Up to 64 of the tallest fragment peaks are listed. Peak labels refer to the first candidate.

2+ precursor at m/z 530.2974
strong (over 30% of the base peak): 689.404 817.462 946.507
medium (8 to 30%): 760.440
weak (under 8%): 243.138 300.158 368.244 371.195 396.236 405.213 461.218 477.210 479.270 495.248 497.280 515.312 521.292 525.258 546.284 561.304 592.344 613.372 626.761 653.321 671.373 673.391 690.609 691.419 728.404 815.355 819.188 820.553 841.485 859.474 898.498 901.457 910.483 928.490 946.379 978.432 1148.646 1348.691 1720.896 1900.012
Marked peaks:
y4	479.270
y5	592.344
y6	689.404
y7	760.440
y8	817.462
y9	946.507
b2	243.138
b3	300.158
b4	371.195
y3-NH3	405.213
y9-H2O	928.490
prec-H2O^2	521.292
ID: IEGAPLGQFK - 0.99
Calculated monoisotopic mass: 1058.5760 Da | Precursor mass error: +4.0 ppm | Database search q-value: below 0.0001 | Measured neutral mass: 1058.580 Da | Order not fixed by the main ion series: G7-K10

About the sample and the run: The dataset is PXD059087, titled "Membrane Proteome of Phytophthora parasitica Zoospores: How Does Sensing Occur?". Sample from Phytophthora nicotianae. Conditions of this sample: material: zoospore flagella membrane fraction; time: zoospore stage; medium: V8 liquid medium, then 2% water agar for 7 days, zoospores released in water; extract: membrane-enriched (Mem-PER), SDS-PAGE gel band in-gel tryptic digest. Digestion enzyme: trypsin. Instrument = timsTOF Pro.